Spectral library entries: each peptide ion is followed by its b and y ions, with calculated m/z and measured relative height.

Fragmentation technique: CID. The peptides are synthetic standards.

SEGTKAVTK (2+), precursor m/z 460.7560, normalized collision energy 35
```
m/z 147.11, height 12, ann y1
m/z 217.08, height 30, ann b2
m/z 248.16, height 16, ann y2
m/z 252.13, height 1, ann b5²⁺
m/z 274.10, height 6, ann b3
m/z 324.21, height 2, ann y6²⁺
m/z 337.18, height 1, ann b7²⁺
m/z 347.23, height 7, ann y3
m/z 352.72, height 100, ann y7²⁺
m/z 375.15, height 6, ann b4
m/z 417.24, height 18, ann y8²⁺
m/z 418.27, height 18, ann y4
m/z 503.25, height 4, ann b5
m/z 546.36, height 16, ann y5
m/z 574.28, height 7, ann b6
m/z 647.41, height 10, ann y6
m/z 673.35, height 19, ann b7
m/z 704.43, height 85, ann y7
m/z 774.40, height 21, ann b8
m/z 833.47, height 1, ann y8
```

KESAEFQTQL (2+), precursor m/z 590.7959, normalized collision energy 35
```
m/z 258.14, height 4, ann b2
m/z 260.16, height 12, ann y2
m/z 273.13, height 1, ann b5²⁺
m/z 345.18, height 5, ann b3
m/z 346.67, height 1, ann b6²⁺
m/z 361.21, height 27, ann y3
m/z 410.70, height 5, ann b7²⁺
m/z 416.21, height 14, ann b4
m/z 461.22, height 23, ann b8²⁺
m/z 489.27, height 24, ann y4
m/z 525.25, height 100, ann b9²⁺
m/z 545.26, height 62, ann b5
m/z 636.34, height 34, ann y5
m/z 692.33, height 49, ann b6
m/z 765.38, height 9, ann y6
m/z 820.38, height 72, ann b7
m/z 836.41, height 3, ann y7
m/z 921.43, height 38, ann b8
m/z 923.45, height 5, ann y8
m/z 1049.49, height 13, ann b9
m/z 1052.49, height 1, ann y9
```

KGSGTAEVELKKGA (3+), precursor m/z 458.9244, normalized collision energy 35
```
m/z 138.09, height 1, ann y3²⁺
m/z 147.08, height 2, ann y2
m/z 186.12, height 1, ann b2
m/z 202.14, height 1, ann y4²⁺
m/z 216.12, height 1, ann b5²⁺
m/z 251.63, height 1, ann b6²⁺
m/z 258.68, height 17, ann y5²⁺
m/z 273.16, height 1, ann b3
m/z 275.17, height 8, ann y3
m/z 316.16, height 2, ann b7²⁺
m/z 323.20, height 4, ann y6²⁺
m/z 330.18, height 1, ann b4
m/z 365.69, height 2, ann b8²⁺
m/z 372.73, height 55, ann y7²⁺
m/z 403.27, height 16, ann y4
m/z 430.21, height 15, ann b9²⁺
m/z 431.22, height 4, ann b5
m/z 437.26, height 12, ann y8²⁺
m/z 472.77, height 3, ann y9²⁺
m/z 502.26, height 7, ann b6
m/z 516.35, height 29, ann y5
m/z 523.30, height 3, ann y10²⁺
m/z 550.80, height 3, ann b11²⁺
m/z 551.81, height 4, ann y11²⁺
m/z 595.32, height 17, ann y12²⁺
m/z 623.84, height 100, ann y13²⁺
m/z 631.30, height 36, ann b7
m/z 643.36, height 4, ann b13²⁺
m/z 645.39, height 27, ann y6
m/z 730.37, height 8, ann b8
m/z 744.46, height 11, ann y7
m/z 859.42, height 6, ann b9
m/z 873.50, height 2, ann y8
m/z 944.54, height 1, ann y9
m/z 972.50, height 3, ann b10
m/z 1100.59, height 1, ann b11
m/z 1102.61, height 1, ann y11
m/z 1189.64, height 1, ann y12
```

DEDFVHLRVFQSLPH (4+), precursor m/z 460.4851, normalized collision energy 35
```
m/z 156.08, height 8, ann y1
m/z 227.13, height 4, ann y4²⁺
m/z 245.08, height 49, ann b2
m/z 253.13, height 18, ann y2
m/z 291.16, height 1, ann y5²⁺
m/z 328.52, height 2, ann y8³⁺
m/z 338.17, height 1, ann b8³⁺
m/z 360.10, height 6, ann b3
m/z 364.69, height 2, ann y6²⁺
m/z 366.21, height 5, ann y3
m/z 371.19, height 4, ann b9³⁺
m/z 372.15, height 4, ann b6²⁺
m/z 411.90, height 26, ann y10³⁺
m/z 414.22, height 4, ann y7²⁺
m/z 420.21, height 3, ann b10³⁺
m/z 428.70, height 2, ann b7²⁺
m/z 444.92, height 60, ann y11³⁺
m/z 453.25, height 17, ann y4
m/z 491.91, height 7, ann b12³⁺
m/z 492.27, height 7, ann y8²⁺
m/z 493.95, height 100, ann y12³⁺
m/z 506.75, height 2, ann b8²⁺
m/z 507.17, height 2, ann b4
m/z 548.82, height 28, ann y9²⁺
m/z 556.28, height 3, ann b9²⁺
m/z 561.95, height 25, ann b14³⁺
m/z 575.30, height 37, ann y14³⁺
m/z 581.30, height 3, ann y5
m/z 606.24, height 4, ann b5
m/z 617.35, height 29, ann y10²⁺
m/z 629.81, height 3, ann b10²⁺
m/z 666.88, height 11, ann y11²⁺
m/z 693.84, height 4, ann b11²⁺
m/z 728.37, height 7, ann y6
m/z 737.36, height 3, ann b12²⁺
m/z 740.41, height 2, ann y12²⁺
m/z 743.30, height 1, ann b6
m/z 793.90, height 2, ann b13²⁺
m/z 797.93, height 1, ann y13²⁺
m/z 827.44, height 1, ann y7
m/z 842.43, height 1, ann b14²⁺
m/z 862.45, height 1, ann y14²⁺
m/z 983.54, height 1, ann y8
m/z 1096.63, height 1, ann y9
```

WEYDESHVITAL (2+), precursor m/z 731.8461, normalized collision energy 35
```
m/z 203.14, height 1, ann y2
m/z 304.19, height 22, ann y3
m/z 316.13, height 23, ann b2
m/z 327.20, height 1, ann y6²⁺
m/z 417.27, height 6, ann y4
m/z 435.24, height 1, ann y8²⁺
m/z 474.18, height 1, ann b7²⁺
m/z 479.19, height 6, ann b3
m/z 516.34, height 4, ann y5
m/z 523.71, height 4, ann b8²⁺
m/z 574.29, height 5, ann y10²⁺
m/z 580.26, height 12, ann b9²⁺
m/z 594.22, height 9, ann b4
m/z 630.78, height 40, ann b10²⁺
m/z 653.40, height 6, ann y6
m/z 666.30, height 69, ann b11²⁺
m/z 723.26, height 11, ann b5
m/z 740.43, height 3, ann y7
m/z 810.29, height 1, ann b6
m/z 869.47, height 6, ann y8
m/z 947.35, height 5, ann b7
m/z 984.50, height 12, ann y9
m/z 1046.42, height 18, ann b8
m/z 1147.56, height 50, ann y10
m/z 1159.51, height 100, ann b9
m/z 1260.55, height 27, ann b10
m/z 1276.61, height 2, ann y11
m/z 1331.59, height 6, ann b11
```

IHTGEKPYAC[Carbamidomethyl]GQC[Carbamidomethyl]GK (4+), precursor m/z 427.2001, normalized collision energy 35
```
m/z 126.08, height 1, ann b2²⁺
m/z 147.11, height 2, ann y1
m/z 182.59, height 2, ann y3²⁺
m/z 204.13, height 8, ann y2
m/z 205.11, height 1, ann b4²⁺
m/z 246.62, height 4, ann y4²⁺
m/z 251.15, height 8, ann b2
m/z 255.14, height 1, ann b7³⁺
m/z 269.63, height 2, ann b5²⁺
m/z 275.13, height 14, ann y5²⁺
m/z 309.50, height 2, ann b8³⁺
m/z 333.17, height 13, ann b9³⁺
m/z 333.68, height 13, ann b6²⁺
m/z 352.20, height 4, ann b3
m/z 355.14, height 28, ann y6²⁺
m/z 364.16, height 65, ann y3
m/z 382.21, height 3, ann b7²⁺
m/z 386.52, height 53, ann b10³⁺
m/z 390.18, height 2, ann y10³⁺
m/z 390.66, height 6, ann y7²⁺
m/z 405.53, height 22, ann b11³⁺
m/z 409.22, height 15, ann b4
m/z 448.21, height 38, ann b12³⁺
m/z 452.20, height 7, ann y12³⁺
m/z 463.74, height 21, ann b8²⁺
m/z 472.19, height 1, ann y8²⁺
m/z 485.88, height 8, ann y13³⁺
m/z 492.22, height 27, ann y4
m/z 499.26, height 88, ann b9²⁺
m/z 501.56, height 16, ann b13³⁺
m/z 520.56, height 11, ann b14³⁺
m/z 520.72, height 11, ann y9²⁺
m/z 531.57, height 9, ann y14³⁺
m/z 538.26, height 13, ann b5
m/z 549.24, height 100, ann y5
m/z 579.27, height 60, ann b10²⁺
m/z 584.77, height 3, ann y10²⁺
m/z 607.78, height 37, ann b11²⁺
m/z 649.29, height 3, ann y11²⁺
m/z 666.36, height 1, ann b6
m/z 671.81, height 10, ann b12²⁺
m/z 709.28, height 7, ann y6
m/z 728.32, height 1, ann y13²⁺
m/z 780.31, height 1, ann y7
m/z 780.34, height 1, ann b14²⁺
m/z 796.85, height 1, ann y14²⁺
m/z 926.47, height 1, ann b8
m/z 997.51, height 1, ann b9
m/z 1040.43, height 1, ann y9
```

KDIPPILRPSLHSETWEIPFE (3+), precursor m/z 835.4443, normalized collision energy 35
```
m/z 244.13, height 1, ann b2
m/z 276.16, height 1, ann b5²⁺
m/z 295.13, height 1, ann y2
m/z 357.21, height 1, ann b3
m/z 389.25, height 1, ann b7²⁺
m/z 392.18, height 16, ann y3
m/z 454.27, height 1, ann b4
m/z 467.30, height 1, ann b8²⁺
m/z 505.27, height 1, ann y4
m/z 515.82, height 1, ann b9²⁺
m/z 559.34, height 1, ann b10²⁺
m/z 634.31, height 1, ann y5
m/z 664.40, height 1, ann b6
m/z 684.41, height 1, ann b12²⁺
m/z 694.33, height 1, ann y11²⁺
m/z 727.93, height 1, ann b13²⁺
m/z 737.85, height 5, ann y12²⁺
m/z 777.49, height 1, ann b7
m/z 786.37, height 4, ann y13²⁺
m/z 792.45, height 1, ann b14²⁺
m/z 820.39, height 1, ann y6
m/z 842.97, height 1, ann b15²⁺
m/z 864.42, height 1, ann y14²⁺
m/z 920.97, height 1, ann y15²⁺
m/z 921.44, height 1, ann y7
m/z 933.59, height 1, ann b8
m/z 936.01, height 3, ann b16²⁺
m/z 977.51, height 1, ann y16²⁺
m/z 1000.53, height 7, ann b17²⁺
m/z 1030.64, height 1, ann b9
m/z 1050.48, height 1, ann y8
m/z 1057.08, height 100, ann b18²⁺
m/z 1074.56, height 3, ann y18²⁺
m/z 1105.60, height 1, ann b19²⁺
m/z 1131.10, height 2, ann y19²⁺
m/z 1137.51, height 1, ann y9
m/z 1179.14, height 5, ann b20²⁺
m/z 1188.62, height 4, ann y20²⁺
m/z 1230.76, height 1, ann b11
m/z 1274.57, height 1, ann y10
m/z 1387.65, height 1, ann y11
m/z 1571.74, height 1, ann y13
m/z 1871.02, height 1, ann b16
```

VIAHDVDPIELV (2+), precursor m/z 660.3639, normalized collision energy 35
```
m/z 213.16, height 1, ann b2
m/z 231.17, height 6, ann y2
m/z 284.20, height 1, ann b3
m/z 318.18, height 1, ann b6²⁺
m/z 360.21, height 2, ann y3
m/z 421.26, height 1, ann b4
m/z 424.22, height 1, ann b8²⁺
m/z 473.30, height 1, ann y4
m/z 480.76, height 2, ann b9²⁺
m/z 536.28, height 1, ann b5
m/z 545.28, height 34, ann b10²⁺
m/z 554.29, height 1, ann y10²⁺
m/z 570.35, height 8, ann y5
m/z 601.82, height 100, ann b11²⁺
m/z 610.83, height 1, ann y11²⁺
m/z 635.35, height 3, ann b6
m/z 685.38, height 2, ann y6
m/z 750.38, height 10, ann b7
m/z 784.45, height 1, ann y7
m/z 847.43, height 1, ann b8
m/z 899.47, height 1, ann y8
m/z 960.51, height 9, ann b9
m/z 1036.53, height 1, ann y9
m/z 1089.56, height 21, ann b10
m/z 1107.57, height 1, ann y10
m/z 1202.64, height 1, ann b11
m/z 1220.65, height 1, ann y11
```

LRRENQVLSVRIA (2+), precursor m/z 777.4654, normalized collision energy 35
```
m/z 270.19, height 8, ann b2
m/z 359.24, height 7, ann y3
m/z 379.25, height 1, ann y7²⁺
m/z 399.22, height 2, ann b6²⁺
m/z 426.29, height 100, ann b3
m/z 443.28, height 3, ann y8²⁺
m/z 448.76, height 1, ann b7²⁺
m/z 458.31, height 5, ann y4
m/z 500.30, height 5, ann y9²⁺
m/z 505.30, height 3, ann b8²⁺
m/z 545.34, height 6, ann y5
m/z 555.34, height 11, ann b4
m/z 598.35, height 6, ann b10²⁺
m/z 642.87, height 49, ann y11²⁺
m/z 658.42, height 12, ann y6
m/z 669.38, height 27, ann b5
m/z 676.40, height 67, ann b11²⁺
m/z 720.92, height 22, ann y12²⁺
m/z 732.94, height 74, ann b12²⁺
m/z 797.44, height 4, ann b6
m/z 885.55, height 12, ann y8
m/z 896.51, height 2, ann b7
m/z 999.59, height 32, ann y9
m/z 1009.59, height 6, ann b8
m/z 1096.62, height 4, ann b9
m/z 1128.64, height 42, ann y10
m/z 1195.69, height 4, ann b10
m/z 1284.74, height 17, ann y11
m/z 1440.84, height 1, ann y12
```

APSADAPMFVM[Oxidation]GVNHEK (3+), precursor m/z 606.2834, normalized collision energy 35
```
m/z 169.10, height 1, ann b2
m/z 207.11, height 1, ann y3²⁺
m/z 256.13, height 4, ann b3
m/z 264.13, height 1, ann y4²⁺
m/z 276.16, height 2, ann y2
m/z 327.17, height 3, ann b4
m/z 342.18, height 2, ann y6²⁺
m/z 413.21, height 3, ann y3
m/z 415.69, height 4, ann y7²⁺
m/z 442.19, height 4, ann b5
m/z 465.23, height 5, ann y8²⁺
m/z 513.23, height 6, ann b6
m/z 527.26, height 6, ann y4
m/z 610.28, height 2, ann b7
m/z 626.33, height 5, ann y5
m/z 652.81, height 24, ann y11²⁺
m/z 683.35, height 15, ann y6
m/z 688.33, height 15, ann y12²⁺
m/z 741.32, height 5, ann b8
m/z 745.84, height 40, ann y13²⁺
m/z 771.35, height 9, ann b15²⁺
m/z 781.36, height 25, ann y14²⁺
m/z 824.88, height 100, ann y15²⁺
m/z 830.38, height 12, ann y7
m/z 835.87, height 5, ann b16²⁺
m/z 873.40, height 6, ann y16²⁺
m/z 888.39, height 5, ann b9
m/z 929.45, height 4, ann y8
m/z 987.46, height 2, ann b10
m/z 1076.52, height 1, ann y9
m/z 1191.52, height 1, ann b12
m/z 1207.56, height 1, ann y10
m/z 1304.61, height 1, ann y11
```

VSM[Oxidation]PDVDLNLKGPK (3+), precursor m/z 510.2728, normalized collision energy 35
```
m/z 187.11, height 3, ann b2
m/z 215.14, height 1, ann y4²⁺
m/z 244.17, height 1, ann y2
m/z 301.19, height 1, ann y3
m/z 328.71, height 1, ann y6²⁺
m/z 334.14, height 2, ann b3
m/z 385.25, height 12, ann y7²⁺
m/z 429.28, height 1, ann y4
m/z 431.20, height 1, ann b4
m/z 442.76, height 2, ann y8²⁺
m/z 492.30, height 6, ann y9²⁺
m/z 542.37, height 1, ann y5
m/z 546.22, height 1, ann b5
m/z 549.81, height 1, ann y10²⁺
m/z 598.34, height 100, ann y11²⁺
m/z 643.33, height 1, ann b12²⁺
m/z 645.29, height 1, ann b6
m/z 656.41, height 1, ann y6
m/z 671.86, height 52, ann y12²⁺
m/z 691.85, height 1, ann b13²⁺
m/z 715.37, height 42, ann y13²⁺
m/z 760.32, height 2, ann b7
m/z 769.49, height 1, ann y7
m/z 873.40, height 1, ann b8
m/z 884.52, height 1, ann y8
m/z 983.59, height 1, ann y9
m/z 987.45, height 1, ann b9
m/z 1098.62, height 1, ann y10
m/z 1100.53, height 1, ann b10
m/z 1195.67, height 1, ann y11
```

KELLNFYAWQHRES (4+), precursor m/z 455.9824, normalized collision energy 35
```
m/z 176.76, height 1, ann y4³⁺
m/z 186.12, height 2, ann b3²⁺
m/z 196.10, height 1, ann y3²⁺
m/z 219.44, height 2, ann y5³⁺
m/z 235.09, height 3, ann y2
m/z 242.66, height 7, ann b4²⁺
m/z 258.14, height 13, ann b2
m/z 264.63, height 1, ann y4²⁺
m/z 299.68, height 20, ann b5²⁺
m/z 305.15, height 6, ann y7³⁺
m/z 359.50, height 100, ann y8³⁺
m/z 371.23, height 31, ann b3
m/z 373.22, height 18, ann b6²⁺
m/z 391.19, height 10, ann y3
m/z 408.52, height 51, ann y9³⁺
m/z 421.70, height 22, ann y6²⁺
m/z 446.54, height 87, ann y10³⁺
m/z 457.22, height 1, ann y7²⁺
m/z 477.58, height 1, ann b11³⁺
m/z 484.23, height 27, ann y11³⁺
m/z 484.31, height 27, ann b4
m/z 490.27, height 2, ann b8²⁺
m/z 521.93, height 3, ann y12³⁺
m/z 528.25, height 20, ann y4
m/z 529.61, height 7, ann b12³⁺
m/z 538.75, height 87, ann y8²⁺
m/z 572.63, height 4, ann b13³⁺
m/z 583.31, height 2, ann b9²⁺
m/z 598.36, height 34, ann b5
m/z 612.28, height 98, ann y9²⁺
m/z 647.33, height 22, ann b10²⁺
m/z 656.31, height 31, ann y5
m/z 669.30, height 19, ann y10²⁺
m/z 745.42, height 18, ann b6
m/z 782.39, height 5, ann y12²⁺
m/z 842.39, height 1, ann y6
m/z 858.44, height 1, ann b13²⁺
m/z 908.49, height 1, ann b7
m/z 913.43, height 1, ann y7
m/z 979.52, height 1, ann b8
```